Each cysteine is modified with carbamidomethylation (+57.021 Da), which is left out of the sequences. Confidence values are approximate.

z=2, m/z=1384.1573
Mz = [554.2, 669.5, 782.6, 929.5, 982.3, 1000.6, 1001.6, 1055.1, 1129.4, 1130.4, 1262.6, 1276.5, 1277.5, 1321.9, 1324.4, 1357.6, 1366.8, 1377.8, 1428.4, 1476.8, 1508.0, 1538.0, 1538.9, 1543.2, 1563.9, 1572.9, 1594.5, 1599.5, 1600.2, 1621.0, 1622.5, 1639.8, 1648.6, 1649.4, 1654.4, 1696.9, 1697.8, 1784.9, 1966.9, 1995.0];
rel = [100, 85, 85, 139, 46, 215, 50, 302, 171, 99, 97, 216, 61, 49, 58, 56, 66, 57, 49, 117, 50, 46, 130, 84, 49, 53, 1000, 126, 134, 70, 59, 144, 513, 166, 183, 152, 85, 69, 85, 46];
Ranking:
#1 IMSIVDPNNSGYVTFEAFLDFMTR | 0.99
Modifications: none
Chemical formula: C125H187N29O38S2
Monoisotopic mass: 2766.3033 Da
Intensity explained: 43%
Taxon: Magallana gigas
Precursor neutral mass: 2766.300 Da
Residues the ladder does not order: I1-M2, S3-D6, P7-S10, F21-R24
Interpreted peaks:
554.2 → y4
669.5 → y5
782.6 → y6
929.5 → y7
1000.6 → y8
1001.6 → y8 isotope
1055.1 → y18++
1129.4 → y9
1130.4 → y9 isotope
1262.6 → y22++
1276.5 → y10
1277.5 → y10 isotope
1377.8 → y11
1476.8 → y12
1621.0 → b15-H2O
1639.8 → y13
1696.9 → y14
1697.8 → y14 isotope
1995.0 → y17-NH3

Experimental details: Source organism: Magallana gigas. Experimental condition: material: gill mitochondria; extract: phosphoprotein-enriched mitochondrial proteins. Proteolysis: trypsin. MS2 resolution: low (0.5 m/z tolerance).